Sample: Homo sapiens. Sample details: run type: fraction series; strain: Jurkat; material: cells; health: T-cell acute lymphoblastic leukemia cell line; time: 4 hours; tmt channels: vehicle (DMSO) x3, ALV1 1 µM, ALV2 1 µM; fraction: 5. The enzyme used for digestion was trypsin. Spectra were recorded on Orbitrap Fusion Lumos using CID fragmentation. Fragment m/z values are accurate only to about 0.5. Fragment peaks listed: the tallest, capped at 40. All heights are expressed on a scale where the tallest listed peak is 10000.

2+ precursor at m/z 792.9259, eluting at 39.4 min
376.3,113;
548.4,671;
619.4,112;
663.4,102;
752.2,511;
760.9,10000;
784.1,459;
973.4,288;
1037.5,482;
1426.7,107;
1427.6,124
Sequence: (tmt)-FNQGM(ox)VDTAK(tmt), 90%
Modifications: a TMT 6/10/11-plex tag on the N-terminus, oxidation on M5 and a TMT 6/10/11-plex tag on K10
Formula: C63[13C]8H115N15[15N]2O21S
Calculated monoisotopic mass: 1583.8383 Da
Mass error: -0.7 ppm
Matched intensity: 15%
Backbone bonds with an ion: 4 of 9
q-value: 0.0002
From protein: Protein disulfide isomerase CRELD2 (CRELD2, Q6UXH1)
Observed mass: 1583.837 Da
Peaks accounted for:
| m/z | ion |
|---|---|
| 376.3 | y1+ |
| 548.4 | y3+ |
| 619.4 | b3+ |
| 663.4 | y4+ |
| 784.1 | precursor-H2O++ |
| 1037.5 | b7+ |